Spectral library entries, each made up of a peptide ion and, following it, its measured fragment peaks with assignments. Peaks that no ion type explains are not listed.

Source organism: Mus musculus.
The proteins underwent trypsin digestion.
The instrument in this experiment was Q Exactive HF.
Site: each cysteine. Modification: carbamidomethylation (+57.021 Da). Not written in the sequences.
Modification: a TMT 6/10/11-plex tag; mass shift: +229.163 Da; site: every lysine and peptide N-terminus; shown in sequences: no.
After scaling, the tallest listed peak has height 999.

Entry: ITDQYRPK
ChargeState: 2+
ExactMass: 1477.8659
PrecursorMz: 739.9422
peak_list:
- [112.087, 34, "imm(R-NH3)"]
- [230.170, 999, "intact tag"]
- [315.259, 223, "a1"]
- [343.254, 194, "b1"]
- [345.140, 30, "int(TDQ)"]
- [376.276, 78, "y1"]
- [444.303, 58, "b2"]
- [448.231, 41, "int(QYR)"]
- [460.780, 137, "y5^2"]
- [473.329, 535, "y2"]
- [503.782, 38, "b6^2"]
- [559.330, 387, "b3"]
- [612.404, 73, "y3-NH3"]
- [629.428, 29, "y3"]
- [687.388, 115, "b4"]
- [730.937, 37, "parent-H2O^2"]
- [731.429, 248, "parent-NH3^2"]
- [792.495, 46, "y4"]
- [822.458, 39, "a5"]
- [850.450, 65, "b5"]
- [903.528, 113, "y5-NH3"]
- [920.553, 346, "y5"]
- [989.526, 67, "b6-NH3"]
- [1006.554, 43, "b6"]
- [1035.579, 61, "y6"]
- [1119.604, 45, "y7-NH3"]
- [1136.628, 199, "y7"]
Confidence in the match: near certain